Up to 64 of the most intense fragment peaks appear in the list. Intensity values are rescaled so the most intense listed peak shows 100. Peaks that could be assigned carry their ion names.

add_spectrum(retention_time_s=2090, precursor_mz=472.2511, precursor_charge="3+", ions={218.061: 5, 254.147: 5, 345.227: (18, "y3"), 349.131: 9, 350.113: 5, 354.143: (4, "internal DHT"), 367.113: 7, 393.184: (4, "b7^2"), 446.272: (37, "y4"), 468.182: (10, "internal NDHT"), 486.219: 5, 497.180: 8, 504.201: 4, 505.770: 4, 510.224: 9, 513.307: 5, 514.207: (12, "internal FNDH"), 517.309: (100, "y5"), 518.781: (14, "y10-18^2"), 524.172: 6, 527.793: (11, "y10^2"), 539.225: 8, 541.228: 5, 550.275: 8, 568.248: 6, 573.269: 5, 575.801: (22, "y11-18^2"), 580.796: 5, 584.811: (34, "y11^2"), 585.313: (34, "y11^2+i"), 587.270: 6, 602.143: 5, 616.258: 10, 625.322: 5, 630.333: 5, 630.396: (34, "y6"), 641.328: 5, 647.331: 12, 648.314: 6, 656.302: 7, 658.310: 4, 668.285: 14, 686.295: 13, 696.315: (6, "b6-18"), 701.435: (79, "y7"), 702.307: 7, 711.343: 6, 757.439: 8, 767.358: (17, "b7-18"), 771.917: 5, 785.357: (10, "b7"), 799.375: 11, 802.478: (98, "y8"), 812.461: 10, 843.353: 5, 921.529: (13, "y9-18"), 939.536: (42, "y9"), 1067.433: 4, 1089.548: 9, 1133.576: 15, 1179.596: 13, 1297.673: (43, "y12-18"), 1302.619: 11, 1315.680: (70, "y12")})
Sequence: VFNDHTALATGIR, almost certain, 99%
Mods: none | Calculated mass: 1413.7365 Da | Backbone bonds with an ion: 10 of 12 | Observed mass: 1413.731 Da

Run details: The sample was taken from Adineta vaga. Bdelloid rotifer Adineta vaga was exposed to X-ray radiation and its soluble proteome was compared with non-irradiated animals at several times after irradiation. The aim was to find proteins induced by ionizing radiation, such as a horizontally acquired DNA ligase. The sample: material: whole animal soluble protein extract. The digestion used trypsin. Instrument: timsTOF Pro.